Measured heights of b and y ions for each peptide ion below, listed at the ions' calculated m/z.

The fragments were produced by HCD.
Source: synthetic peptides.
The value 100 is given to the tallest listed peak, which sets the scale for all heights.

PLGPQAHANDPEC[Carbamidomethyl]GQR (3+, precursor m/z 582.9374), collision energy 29
- 175.119=3 [y1]
- 211.144=18 [b2]
- 268.166=6 [b3]
- 351.190=8 [b7 2+]
- 360.199=2 [y3]
- 373.666=8 [y6 2+]
- 386.709=4 [b8 2+]
- 443.730=3 [b9 2+]
- 501.244=15 [b10 2+]
- 520.230=9 [y4]
- 564.314=4 [b6]
- 592.249=9 [y10 2+]
- 614.291=1 [b12 2+]
- 627.768=5 [y11 2+]
- 649.272=3 [y5]
- 691.797=1 [y12 2+]
- 701.373=3 [b7]
- 740.323=19 [y13 2+]
- 746.325=61 [y6]
- 768.834=100 [y14 2+]
- 825.376=40 [y15 2+]
- 861.352=6 [y7]
- 975.395=11 [y8]
- 1001.480=3 [b10]
- 1046.432=12 [y9]
- 1183.491=7 [y10]
- 1254.528=3 [y11]

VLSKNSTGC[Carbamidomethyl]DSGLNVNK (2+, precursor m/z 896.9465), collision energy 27
- 147.113=8 [y1]
- 213.160=17 [b2]
- 261.156=60 [y2]
- 300.192=10 [b3]
- 360.224=19 [y3]
- 428.287=16 [b4]
- 474.267=29 [y4]
- 542.330=38 [b5]
- 587.351=6 [y5]
- 629.362=17 [b6]
- 644.373=13 [y6]
- 717.338=10 [b14 2+]
- 730.409=17 [b7]
- 731.405=60 [y7]
- 747.354=30 [y14 2+]
- 766.872=8 [b15 2+]
- 787.431=3 [b8]
- 790.870=100 [y15 2+]
- 823.894=14 [b16 2+]
- 846.432=13 [y8]
- 847.412=25 [y16 2+]
- 947.461=8 [b9]
- 1006.462=10 [y9]
- 1062.488=36 [b10]
- 1063.484=51 [y10]
- 1149.521=6 [b11]
- 1164.531=22 [y11]
- 1206.542=2 [b12]
- 1251.563=32 [y12]
- 1319.626=14 [b13]
- 1365.606=41 [y13]
- 1433.669=6 [b14]
- 1580.733=3 [y15]

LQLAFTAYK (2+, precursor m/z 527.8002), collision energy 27
- 147.113=3 [y1]
- 242.150=100 [b2]
- 310.176=7 [y2]
- 355.234=12 [b3]
- 381.213=5 [y3]
- 426.271=2 [b4]
- 471.258=4 [y8 2+]
- 482.261=9 [y4]
- 629.329=13 [y5]
- 700.366=32 [y6]
- 813.451=89 [y7]
- 941.509=5 [y8]

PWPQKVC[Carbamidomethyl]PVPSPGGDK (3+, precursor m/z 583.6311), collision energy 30
- 147.113=3 [y1]
- 284.139=44 [b2]
- 329.164=4 [y7 2+]
- 448.726=2 [b7 2+]
- 473.235=16 [y5]
- 497.252=1 [b8 2+]
- 507.240=2 [y10 2+]
- 546.787=4 [b9 2+]
- 560.267=2 [y6]
- 620.821=8 [y12 2+]
- 657.320=45 [y7]
- 684.851=3 [y13 2+]
- 715.866=3 [b13 2+]
- 733.377=100 [y14 2+]
- 756.389=2 [y8]
- 826.417=7 [y15 2+]
- 853.441=18 [y9]
- 896.445=1 [b7]
- 993.497=3 [b8]
- 1013.472=13 [y10]
- 1112.541=6 [y11]
- 1240.635=3 [y12]

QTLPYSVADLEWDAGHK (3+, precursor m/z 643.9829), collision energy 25
- 147.113=3 [y1]
- 230.114=12 [b2]
- 284.172=2 [y2]
- 341.193=3 [y3]
- 343.198=6 [b3]
- 357.172=5 [y6 2+]
- 412.230=6 [y4]
- 421.693=2 [y7 2+]
- 478.235=7 [y8 2+]
- 527.257=9 [y5]
- 535.749=3 [y9 2+]
- 571.267=11 [y10 2+]
- 620.801=5 [y11 2+]
- 664.318=19 [y12 2+]
- 690.346=3 [b6]
- 713.337=22 [y6]
- 745.849=13 [y13 2+]
- 789.414=2 [b7]
- 794.376=100 [y14 2+]
- 842.379=16 [y7]
- 850.918=24 [y15 2+]
- 892.418=2 [b16 2+]
- 901.441=1 [y16 2+]
- 955.463=5 [y8]
- 975.478=4 [b9]
- 1070.490=10 [y9]
- 1141.527=9 [y10]
- 1240.596=2 [y11]
- 1327.628=3 [y12]

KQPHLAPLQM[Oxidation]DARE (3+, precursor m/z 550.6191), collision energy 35
- 148.060=29 [y1]
- 246.140=29 [b4 2+]
- 257.161=10 [b2]
- 302.682=47 [b5 2+]
- 304.162=9 [y2]
- 319.134=3 [y5 2+]
- 338.200=60 [b6 2+]
- 375.199=98 [y3]
- 383.163=7 [y6 2+]
- 386.727=41 [b7 2+]
- 439.705=4 [y7 2+]
- 443.269=9 [b8 2+]
- 488.232=84 [y8 2+]
- 490.226=42 [y4]
- 491.272=100 [b4]
- 507.298=6 [b9 2+]
- 523.750=8 [y9 2+]
- 580.816=4 [b10 2+]
- 604.357=14 [b5]
- 637.261=53 [y5]
- 638.329=9 [b11 2+]
- 648.822=8 [y11 2+]
- 675.394=62 [b6]
- 697.348=11 [y12 2+]
- 765.320=59 [y6]
- 878.404=22 [y7]
- 885.531=12 [b8]
- 975.456=51 [y8]
- 1046.494=12 [y9]
- 1159.578=4 [y10]

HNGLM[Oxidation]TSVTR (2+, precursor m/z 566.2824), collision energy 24
- 175.119=11 [y1]
- 252.109=96 [b2]
- 276.167=5 [y2]
- 309.131=3 [b3]
- 375.235=2 [y3]
- 412.221=2 [y7 2+]
- 422.215=9 [b4]
- 462.267=5 [y4]
- 497.753=33 [y9 2+]
- 563.315=10 [y5]
- 569.250=5 [b5]
- 670.298=2 [b6]
- 710.350=17 [y6]
- 823.434=9 [y7]
- 856.398=4 [b8]
- 880.456=100 [y8]
- 957.446=3 [b9]
- 994.499=79 [y9]

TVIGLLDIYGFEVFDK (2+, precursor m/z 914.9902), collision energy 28
- 147.113=60 [y1]
- 201.123=84 [b2]
- 262.140=18 [y2]
- 314.207=24 [b3]
- 371.229=47 [b4]
- 409.208=35 [y3]
- 484.313=39 [b5]
- 508.277=34 [y4]
- 637.319=25 [y5]
- 712.424=15 [b7]
- 841.409=63 [y7]
- 1004.472=98 [y8]
- 1117.556=43 [y9]
- 1232.583=100 [y10]
- 1345.667=67 [y11]
- 1515.773=55 [y13]
- 1628.857=22 [y14]